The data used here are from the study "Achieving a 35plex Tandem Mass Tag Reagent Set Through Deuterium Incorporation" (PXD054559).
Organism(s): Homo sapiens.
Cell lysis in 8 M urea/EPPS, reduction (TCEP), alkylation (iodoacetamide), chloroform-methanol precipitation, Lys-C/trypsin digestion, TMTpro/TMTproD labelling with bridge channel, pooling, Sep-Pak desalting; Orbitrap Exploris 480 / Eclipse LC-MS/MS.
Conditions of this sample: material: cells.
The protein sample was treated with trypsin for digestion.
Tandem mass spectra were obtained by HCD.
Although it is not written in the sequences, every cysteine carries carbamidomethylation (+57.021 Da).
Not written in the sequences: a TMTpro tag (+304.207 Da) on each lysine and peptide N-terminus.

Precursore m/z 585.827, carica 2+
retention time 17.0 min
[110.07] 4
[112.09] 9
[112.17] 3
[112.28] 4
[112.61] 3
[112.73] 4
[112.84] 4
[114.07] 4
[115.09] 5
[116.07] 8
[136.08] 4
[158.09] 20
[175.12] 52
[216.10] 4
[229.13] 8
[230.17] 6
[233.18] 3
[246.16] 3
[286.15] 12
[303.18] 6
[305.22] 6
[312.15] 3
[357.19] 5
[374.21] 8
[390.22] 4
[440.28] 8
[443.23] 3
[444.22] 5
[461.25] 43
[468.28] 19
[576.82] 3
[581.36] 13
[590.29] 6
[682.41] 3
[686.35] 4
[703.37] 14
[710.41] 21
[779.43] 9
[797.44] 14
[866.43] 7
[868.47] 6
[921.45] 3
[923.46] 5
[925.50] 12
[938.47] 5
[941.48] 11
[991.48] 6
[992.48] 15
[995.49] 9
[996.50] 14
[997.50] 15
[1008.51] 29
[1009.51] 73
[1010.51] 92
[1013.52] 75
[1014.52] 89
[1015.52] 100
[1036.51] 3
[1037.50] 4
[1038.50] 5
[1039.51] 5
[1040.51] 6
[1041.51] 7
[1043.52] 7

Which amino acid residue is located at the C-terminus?
R, arginine.

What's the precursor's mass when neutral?
Evaluating 2 × (m/z − 1.00728) gives 1169.639 Da.

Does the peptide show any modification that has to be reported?
Nope.

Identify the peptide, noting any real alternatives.
YLESAGAR, probability 99%

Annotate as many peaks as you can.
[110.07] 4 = ?
[112.09] 9 = imm. R-NH3
[112.17] 3 = ?
[112.28] 4 = ?
[112.61] 3 = ?
[112.73] 4 = ?
[112.84] 4 = ?
[114.07] 4 = ?
[115.09] 5 = ?
[116.07] 8 = ?
[136.08] 4 = imm. Y
[158.09] 20 = y1-NH3
[175.12] 52 = y1
[216.10] 4 = int. SAG
[229.13] 8 = y2-NH3
[230.17] 6 = ?
[233.18] 3 = ?
[246.16] 3 = y2
[286.15] 12 = y3-NH3
[303.18] 6 = y3
[305.22] 6 = cleaved tag
[312.15] 3 = ?
[357.19] 5 = y4-NH3
[374.21] 8 = y4
[390.22] 4 = ?
[440.28] 8 = a1
[443.23] 3 = y5-H2O
[444.22] 5 = y5-NH3
[461.25] 43 = y5
[468.28] 19 = b1
[576.82] 3 = precursor-H2O^2
[581.36] 13 = b2
[590.29] 6 = y6
[682.41] 3 = a3
[686.35] 4 = y7-NH3
[703.37] 14 = y7
[710.41] 21 = b3
[779.43] 9 = b4-H2O
[797.44] 14 = b4
[866.43] 7 = ?
[868.47] 6 = b5
[921.45] 3 = ?
[923.46] 5 = ?
[925.50] 12 = b6
[938.47] 5 = ?
[941.48] 11 = ?
[991.48] 6 = ?
[992.48] 15 = ?
[995.49] 9 = ?
[996.50] 14 = ?
[997.50] 15 = ?
[1008.51] 29 = ?
[1009.51] 73 = ?
[1010.51] 92 = ?
[1013.52] 75 = ?
[1014.52] 89 = ?
[1015.52] 100 = ?
[1036.51] 3 = ?
[1037.50] 4 = ?
[1038.50] 5 = ?
[1039.51] 5 = ?
[1040.51] 6 = ?
[1041.51] 7 = ?
[1043.52] 7 = ?